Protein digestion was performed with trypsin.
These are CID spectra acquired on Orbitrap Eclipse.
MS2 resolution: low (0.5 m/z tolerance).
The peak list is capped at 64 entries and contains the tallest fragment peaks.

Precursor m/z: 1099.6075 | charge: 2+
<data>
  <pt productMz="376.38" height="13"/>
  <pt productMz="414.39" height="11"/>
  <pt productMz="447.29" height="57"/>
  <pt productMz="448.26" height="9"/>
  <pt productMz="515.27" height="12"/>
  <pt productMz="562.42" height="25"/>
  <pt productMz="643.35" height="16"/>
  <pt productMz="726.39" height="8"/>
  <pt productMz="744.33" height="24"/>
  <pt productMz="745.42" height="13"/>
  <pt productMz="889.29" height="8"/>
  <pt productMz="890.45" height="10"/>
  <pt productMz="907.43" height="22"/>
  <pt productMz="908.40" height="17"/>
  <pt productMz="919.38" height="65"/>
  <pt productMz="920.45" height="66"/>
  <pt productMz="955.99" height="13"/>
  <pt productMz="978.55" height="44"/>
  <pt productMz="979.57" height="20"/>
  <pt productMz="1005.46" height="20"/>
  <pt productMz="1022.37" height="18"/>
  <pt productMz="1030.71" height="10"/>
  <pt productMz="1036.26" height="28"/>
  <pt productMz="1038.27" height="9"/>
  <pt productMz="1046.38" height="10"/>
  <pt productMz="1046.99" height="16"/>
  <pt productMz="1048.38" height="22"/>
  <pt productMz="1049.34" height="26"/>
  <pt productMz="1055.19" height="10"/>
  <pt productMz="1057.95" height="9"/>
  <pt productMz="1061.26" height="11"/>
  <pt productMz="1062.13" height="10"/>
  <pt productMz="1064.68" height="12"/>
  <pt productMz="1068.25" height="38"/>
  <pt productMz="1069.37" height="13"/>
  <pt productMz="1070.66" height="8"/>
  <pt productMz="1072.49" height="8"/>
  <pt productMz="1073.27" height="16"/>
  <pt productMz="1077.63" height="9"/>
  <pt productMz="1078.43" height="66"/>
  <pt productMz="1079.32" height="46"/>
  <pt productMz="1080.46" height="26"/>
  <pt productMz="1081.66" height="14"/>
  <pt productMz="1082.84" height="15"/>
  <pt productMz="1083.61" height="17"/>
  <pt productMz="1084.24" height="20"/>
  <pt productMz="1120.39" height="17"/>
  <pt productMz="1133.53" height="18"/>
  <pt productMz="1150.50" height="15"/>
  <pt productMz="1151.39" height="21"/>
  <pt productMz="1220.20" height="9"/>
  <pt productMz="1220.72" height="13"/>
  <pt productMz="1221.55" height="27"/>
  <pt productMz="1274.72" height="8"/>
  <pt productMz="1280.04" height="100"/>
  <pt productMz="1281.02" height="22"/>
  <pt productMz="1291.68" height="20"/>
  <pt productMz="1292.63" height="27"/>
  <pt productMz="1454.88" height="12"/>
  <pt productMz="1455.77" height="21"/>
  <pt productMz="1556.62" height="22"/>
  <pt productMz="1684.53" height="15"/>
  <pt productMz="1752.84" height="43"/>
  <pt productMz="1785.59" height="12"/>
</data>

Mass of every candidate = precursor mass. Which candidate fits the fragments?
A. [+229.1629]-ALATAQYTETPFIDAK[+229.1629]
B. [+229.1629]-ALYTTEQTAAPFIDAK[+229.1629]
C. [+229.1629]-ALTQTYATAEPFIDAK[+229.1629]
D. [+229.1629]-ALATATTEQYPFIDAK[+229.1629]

C, that is, [+229.1629]-ALTQTYATAEPFIDAK[+229.1629]. Series b and y, matched ions: 7 for A, 9 for B, 17 for C and 7 for D.

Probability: 99%
Peak annotations:
| m/z | ion |
|---|---|
| 376.38 | y1 |
| 414.39 | b2 |
| 447.29 | y2 |
| 448.26 | y2 iso1 |
| 515.27 | b3 |
| 562.42 | y3 |
| 643.35 | b4 |
| 726.39 | b5-H2O |
| 744.33 | b5 |
| 745.42 | b5 iso1 |
| 889.29 | b6-H2O |
| 890.45 | b6-NH3 |
| 907.43 | b6 |
| 919.38 | y6 |
| 978.55 | b7 |
| 979.57 | b7 iso1 |
| 1048.38 | y7 |
| 1133.53 | b9-NH3 |
| 1150.50 | b9 |
| 1220.72 | y9 |
| 1274.72 | y10-NH3 |
| 1291.68 | y10 |
| 1454.88 | y11 |